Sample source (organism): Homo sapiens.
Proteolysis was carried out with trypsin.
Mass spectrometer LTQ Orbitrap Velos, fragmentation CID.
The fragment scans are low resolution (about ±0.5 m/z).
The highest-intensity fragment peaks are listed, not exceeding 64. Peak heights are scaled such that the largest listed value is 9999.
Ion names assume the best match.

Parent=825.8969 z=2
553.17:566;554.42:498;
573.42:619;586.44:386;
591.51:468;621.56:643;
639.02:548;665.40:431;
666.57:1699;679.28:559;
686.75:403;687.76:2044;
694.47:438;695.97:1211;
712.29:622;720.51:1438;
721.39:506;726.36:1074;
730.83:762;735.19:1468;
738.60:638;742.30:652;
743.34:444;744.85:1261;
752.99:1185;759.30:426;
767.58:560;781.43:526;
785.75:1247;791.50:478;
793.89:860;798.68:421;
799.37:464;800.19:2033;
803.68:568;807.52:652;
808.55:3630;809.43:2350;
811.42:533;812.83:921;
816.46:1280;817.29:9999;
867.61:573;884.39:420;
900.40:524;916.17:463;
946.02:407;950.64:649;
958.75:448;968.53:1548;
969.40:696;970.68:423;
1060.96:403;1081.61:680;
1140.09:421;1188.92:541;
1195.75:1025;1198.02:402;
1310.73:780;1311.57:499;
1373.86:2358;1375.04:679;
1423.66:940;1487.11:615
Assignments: [(573.42, "y(5)-18"), (591.51, "y(5)"), (665.40, "b(6)-18"), (666.57, "b(6)-17"), (695.97, "b(12)^2"), (720.51, "y(6)"), (721.39, "y(6) 13C"), (767.58, "b(7)-17"), (817.29, "precursor-18^2"), (867.61, "y(7)"), (968.53, "y(8)"), (969.40, "y(8) 13C"), (1081.61, "y(9)"), (1195.75, "y(10)"), (1310.73, "y(11)"), (1311.57, "y(11) 13C"), (1423.66, "y(12)")]
Peptide call: QVLDNLTM(+15.99)EKSDLE [high]
Formula: C68H115N17O28S
Theoretical neutral mass: 1649.7818 Da
Precursor mass error: -1.6 ppm
Cleavages seen: 9 of 13
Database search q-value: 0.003
Taxon: Homo sapiens
Measured neutral mass: 1649.779 Da
Specificity: one end was not made by the enzyme
Order not fixed by the main ion series: Q1-V2, K10-D12, L13-E14